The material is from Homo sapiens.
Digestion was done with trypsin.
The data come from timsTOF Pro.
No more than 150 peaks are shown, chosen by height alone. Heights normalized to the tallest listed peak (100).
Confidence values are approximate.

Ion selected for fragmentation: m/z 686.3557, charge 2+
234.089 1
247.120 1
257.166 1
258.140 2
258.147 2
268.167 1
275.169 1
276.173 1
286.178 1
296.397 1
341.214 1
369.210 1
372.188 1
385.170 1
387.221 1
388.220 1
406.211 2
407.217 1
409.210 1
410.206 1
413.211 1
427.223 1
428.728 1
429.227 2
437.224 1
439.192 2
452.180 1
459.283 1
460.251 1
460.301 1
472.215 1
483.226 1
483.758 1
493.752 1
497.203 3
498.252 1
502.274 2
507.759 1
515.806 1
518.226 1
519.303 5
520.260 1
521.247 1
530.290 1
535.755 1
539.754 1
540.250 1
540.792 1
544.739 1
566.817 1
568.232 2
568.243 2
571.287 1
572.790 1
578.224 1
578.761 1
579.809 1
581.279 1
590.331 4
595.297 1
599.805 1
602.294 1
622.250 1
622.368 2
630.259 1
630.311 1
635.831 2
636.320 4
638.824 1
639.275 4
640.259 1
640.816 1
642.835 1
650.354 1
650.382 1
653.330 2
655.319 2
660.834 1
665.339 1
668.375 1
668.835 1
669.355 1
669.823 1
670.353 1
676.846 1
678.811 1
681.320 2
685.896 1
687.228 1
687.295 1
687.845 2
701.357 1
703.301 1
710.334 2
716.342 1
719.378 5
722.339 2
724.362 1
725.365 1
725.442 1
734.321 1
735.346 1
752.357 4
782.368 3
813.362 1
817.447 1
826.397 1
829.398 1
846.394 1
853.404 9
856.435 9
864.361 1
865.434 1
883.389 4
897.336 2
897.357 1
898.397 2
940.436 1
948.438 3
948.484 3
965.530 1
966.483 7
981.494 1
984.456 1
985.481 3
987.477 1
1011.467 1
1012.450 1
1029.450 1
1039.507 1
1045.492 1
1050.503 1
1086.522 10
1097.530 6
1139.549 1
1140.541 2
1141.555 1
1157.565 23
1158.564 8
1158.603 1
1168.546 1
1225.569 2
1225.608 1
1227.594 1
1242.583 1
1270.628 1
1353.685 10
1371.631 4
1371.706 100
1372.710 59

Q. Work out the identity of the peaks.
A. y2 +QK at 275.169, y3 +M at 406.211, y4 +L at 519.303, y5 +A at 590.331, y6 +E at 719.378, y7 +H at 856.435, y7 2+ at 428.728, y8 +E at 985.481, y9 +T at 1086.522, y10 +A at 1157.565, y11 +L at 1270.628, y11 2+ at 635.831, b3 +TLA at 286.178, b4 +T at 387.221, b6 +EH at 653.330, b7 +E at 782.368, b8 +A at 853.404, b9 +L at 966.483, b10 +M at 1097.530, b11 +Q at 1225.569, y2-NH3 at 258.147, y4-NH3 at 502.274, y6-H2O at 701.357, y10-H2O at 1139.549, y10-NH3 at 1140.541, b3-H2O at 268.167, b4-H2O at 369.210, b5-H2O at 498.252, b9-H2O at 948.484, internal ATEH at 439.192, internal TEHE at 497.203, y3 isotope at 407.217, y10 isotope at 1158.564

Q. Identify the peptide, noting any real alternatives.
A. TLATEHEALMQK, 99%